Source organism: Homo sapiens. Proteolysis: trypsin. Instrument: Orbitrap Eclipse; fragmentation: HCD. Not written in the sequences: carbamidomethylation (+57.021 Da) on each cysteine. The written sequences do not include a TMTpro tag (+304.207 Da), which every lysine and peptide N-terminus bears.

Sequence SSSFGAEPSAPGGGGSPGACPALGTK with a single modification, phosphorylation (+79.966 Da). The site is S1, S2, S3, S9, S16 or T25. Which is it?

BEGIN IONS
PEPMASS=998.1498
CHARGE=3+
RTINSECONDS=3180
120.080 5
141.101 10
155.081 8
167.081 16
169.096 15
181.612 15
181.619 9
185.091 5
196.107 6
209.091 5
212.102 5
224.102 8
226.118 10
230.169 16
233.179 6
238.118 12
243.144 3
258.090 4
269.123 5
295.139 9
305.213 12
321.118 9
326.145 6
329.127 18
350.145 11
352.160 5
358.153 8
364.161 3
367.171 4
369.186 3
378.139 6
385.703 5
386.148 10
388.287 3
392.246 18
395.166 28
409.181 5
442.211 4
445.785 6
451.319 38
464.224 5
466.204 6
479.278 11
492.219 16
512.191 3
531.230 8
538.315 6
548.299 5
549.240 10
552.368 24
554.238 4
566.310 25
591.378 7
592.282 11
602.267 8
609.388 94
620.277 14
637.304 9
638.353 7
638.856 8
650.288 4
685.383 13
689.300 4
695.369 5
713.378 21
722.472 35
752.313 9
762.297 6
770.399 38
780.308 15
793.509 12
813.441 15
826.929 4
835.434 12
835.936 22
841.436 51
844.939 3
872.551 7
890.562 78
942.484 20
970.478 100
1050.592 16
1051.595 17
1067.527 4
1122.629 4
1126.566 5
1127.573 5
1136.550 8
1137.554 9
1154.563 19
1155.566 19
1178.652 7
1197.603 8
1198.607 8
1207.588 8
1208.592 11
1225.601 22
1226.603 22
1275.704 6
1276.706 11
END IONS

The site is S16, and the peptide is written SSSFGAEPSAPGGGGS(ph)PGACPALGTK. Compatible with b9 at 1154.563 and b10 at 1225.601: S16. Not compatible: S9. y3 at 609.388, y4 at 722.472 and y6 at 890.562: consistent with S16, not with T25. The fragment evidence, b5 at 770.399, b6 at 841.436 and b7 at 970.478, agrees with S16 but not with S3.

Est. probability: 99%
Labelled peaks: 451.319 y1, 552.368 y2, 609.388 y3, 722.472 y4, 793.509 y5, 890.562 y6, 445.785 y6^2+, 1050.592 y7, 1178.652 y9, 1275.704 y10, 638.353 y10^2+, 392.246 b1, 479.278 b2, 566.310 b3, 713.378 b4, 770.399 b5, 841.436 b6, 970.478 b7, 1067.527 b8, 1154.563 b9, 1225.601 b10, 591.378 y3-18, 872.551 y6-18, 835.434 y16-98^2+, 1208.592 y24-98^2+, 548.299 b3-18, 695.369 b4-18, 1136.550 b9-18, 1207.588 b10-18, 538.315 a3, 685.383 a4, 813.441 a6, 942.484 a7, 1126.566 a9, 1197.603 a10, 141.101 int AP-28, 155.081 int PG, 167.081 int PS-18, 169.096 int AP, 185.091 int PS, 212.102 int PGG, 226.118 int APG, 258.090 int CP, 269.123 int PGGG, 326.145 int PGGGG, 329.127 int ACP, 386.148 int PGAC, 442.211 int CPAL, 554.238 int PGACPA, 120.080 immonium F, 305.213 tag ion, 638.856 y10^2+ iso1, 835.936 y16-98^2+ iso1, 1051.595 y7 iso1, 1127.573 a9 iso1, 1137.554 b9-18 iso1, 1155.566 b9 iso1, 1198.607 a10 iso1, 1226.603 b10 iso1